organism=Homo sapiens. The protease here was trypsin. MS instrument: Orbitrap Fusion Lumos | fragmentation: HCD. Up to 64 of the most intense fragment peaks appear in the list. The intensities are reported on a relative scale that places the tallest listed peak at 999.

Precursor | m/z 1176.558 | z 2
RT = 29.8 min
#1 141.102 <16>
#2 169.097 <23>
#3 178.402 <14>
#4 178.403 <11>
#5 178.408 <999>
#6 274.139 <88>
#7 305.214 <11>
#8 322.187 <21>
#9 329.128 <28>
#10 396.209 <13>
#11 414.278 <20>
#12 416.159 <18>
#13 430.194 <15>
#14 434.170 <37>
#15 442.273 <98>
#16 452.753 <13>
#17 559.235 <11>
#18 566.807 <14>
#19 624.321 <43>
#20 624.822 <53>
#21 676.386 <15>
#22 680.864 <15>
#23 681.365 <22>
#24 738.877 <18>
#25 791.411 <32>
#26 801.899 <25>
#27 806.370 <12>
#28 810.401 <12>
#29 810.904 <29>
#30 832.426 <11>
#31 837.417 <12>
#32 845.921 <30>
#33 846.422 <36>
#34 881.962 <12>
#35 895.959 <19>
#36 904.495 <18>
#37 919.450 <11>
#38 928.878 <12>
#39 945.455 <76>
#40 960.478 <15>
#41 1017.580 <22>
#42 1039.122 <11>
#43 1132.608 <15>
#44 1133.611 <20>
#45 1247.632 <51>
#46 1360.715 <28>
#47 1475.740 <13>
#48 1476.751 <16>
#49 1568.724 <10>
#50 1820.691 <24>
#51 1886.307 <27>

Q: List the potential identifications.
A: (+304.21)-HPHDIIDDIN(+0.98)SGAVEC(+57.02)PAS
Confidence: firm, 98%

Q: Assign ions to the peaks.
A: {"y3": 274.139, "y4": 434.170, "b1": 442.273, "b3": 676.386, "b4": 791.411, "b5": 904.495, "b6": 1017.580, "b7": 1132.608, "b8": 1247.632, "b9": 1360.715, "b9 2+": 680.864, "b10": 1475.740, "b12 2+": 810.401, "b13 2+": 845.921, "y4-H2O": 416.159, "a1": 414.278, "C(+57.02)PA internal": 329.128, "intact tag": 305.214, "b9 2+ M+1": 681.365, "b13 2+ M+1": 846.422, "b7 M+1": 1133.611, "b10 M+1": 1476.751}

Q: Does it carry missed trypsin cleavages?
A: Zero missed sites.